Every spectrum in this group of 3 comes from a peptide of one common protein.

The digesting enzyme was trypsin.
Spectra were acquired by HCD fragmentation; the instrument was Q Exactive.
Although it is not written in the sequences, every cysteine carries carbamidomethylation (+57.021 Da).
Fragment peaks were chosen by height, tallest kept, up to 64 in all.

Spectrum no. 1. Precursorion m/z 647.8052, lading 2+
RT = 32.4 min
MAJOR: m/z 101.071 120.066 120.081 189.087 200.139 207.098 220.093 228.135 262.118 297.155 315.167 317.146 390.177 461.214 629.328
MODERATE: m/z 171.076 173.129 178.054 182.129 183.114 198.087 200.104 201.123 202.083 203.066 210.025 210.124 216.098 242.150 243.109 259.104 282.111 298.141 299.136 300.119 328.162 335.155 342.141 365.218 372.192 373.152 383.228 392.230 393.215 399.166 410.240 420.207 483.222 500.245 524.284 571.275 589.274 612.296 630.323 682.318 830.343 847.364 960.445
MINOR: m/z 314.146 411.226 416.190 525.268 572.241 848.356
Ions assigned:
| m/z | ion |
|---|---|
| 101.071 | Q immonium |
| 120.066 | y1 |
| 120.081 | F immonium |
| 189.087 | y2-H2O |
| 207.098 | y2 |
| 259.104 | internal SGN |
| 262.118 | b2 |
| 314.146 | internal NQA |
| 317.146 | y3-H2O |
| 328.162 | internal QAQ |
| 335.155 | y3 |
| 373.152 | b3-NH3 |
| 390.177 | b3 |
| 461.214 | b4 |
| 572.241 | b5-NH3 |
| 589.274 | b5 |
| 830.343 | b8-NH3 |
| 847.364 | b8 |
| 960.445 | b9 |
Interpretation: FNQAQSGNIQST [0.99]

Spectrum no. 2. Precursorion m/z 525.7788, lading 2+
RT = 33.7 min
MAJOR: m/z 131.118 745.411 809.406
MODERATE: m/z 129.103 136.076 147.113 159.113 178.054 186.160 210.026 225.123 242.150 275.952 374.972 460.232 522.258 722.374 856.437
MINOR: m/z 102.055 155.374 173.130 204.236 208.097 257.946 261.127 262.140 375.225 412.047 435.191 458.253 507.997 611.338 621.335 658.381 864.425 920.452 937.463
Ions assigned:
| m/z | ion |
|---|---|
| 129.103 | y1-H2O |
| 147.113 | y1 |
| 225.123 | b2-NH3 |
| 242.150 | b2 |
| 262.140 | y2 |
| 375.225 | y3 |
| 435.191 | internal STVM[+15.9949] |
| 460.232 | y8-H2O++ |
| 522.258 | y4 |
| 621.335 | y5 |
| 658.381 | y6-CH4SO |
| 722.374 | y6 |
| 745.411 | y7-CH4SO |
| 809.406 | y7 |
| 937.463 | y8 |
Interpretation: IQSTVM[+15.9949]LDK [0.99]

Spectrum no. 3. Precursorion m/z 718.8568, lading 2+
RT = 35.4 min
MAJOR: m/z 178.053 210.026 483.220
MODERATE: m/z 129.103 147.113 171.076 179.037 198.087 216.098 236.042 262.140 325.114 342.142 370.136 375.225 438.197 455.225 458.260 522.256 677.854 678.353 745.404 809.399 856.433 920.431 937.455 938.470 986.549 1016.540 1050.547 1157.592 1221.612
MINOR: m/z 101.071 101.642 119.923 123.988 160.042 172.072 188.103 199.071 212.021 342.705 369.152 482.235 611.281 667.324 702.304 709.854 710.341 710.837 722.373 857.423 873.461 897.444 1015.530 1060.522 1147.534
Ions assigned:
| m/z | ion |
|---|---|
| 101.071 | a1 |
| 129.103 | y1-H2O |
| 147.113 | y1 |
| 172.072 | internal GN |
| 188.103 | a2 |
| 198.087 | b2-H2O |
| 199.071 | b2-NH3 |
| 216.098 | b2 |
| 262.140 | y2 |
| 369.152 | b4-H2O |
| 370.136 | b4-NH3 |
| 375.225 | y3 |
| 458.260 | y4-CH4SO |
| 482.235 | b5-H2O |
| 483.220 | b5-NH3 |
| 522.256 | y4 |
| 611.281 | b6-NH3 |
| 709.854 | precursor-H2O++ |
| 710.341 | precursor-NH3++ |
| 710.837 | precursor-NH3++ 13C |
| 722.373 | y6 |
| 745.404 | y7-CH4SO |
| 809.399 | y7 |
| 873.461 | y8-CH4SO |
| 897.444 | b9-H2O |
| 920.431 | y8-NH3 |
| 937.455 | y8 |
| 986.549 | y9-CH4SO |
| 1050.547 | y9 |
| 1221.612 | y11 |
Interpretation: QSGNIQSTVM[+15.9949]LDK [0.99]

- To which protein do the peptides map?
  Signal transducer and activator of transcription 1-alpha/beta (STAT1, P42224).

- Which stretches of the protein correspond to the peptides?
  FNQAQSGNIQST (122-133), QSGNIQSTVMLDK (126-138), IQSTVMLDK (130-138).

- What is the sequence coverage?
  That is 17 of 750 residues, so 2%.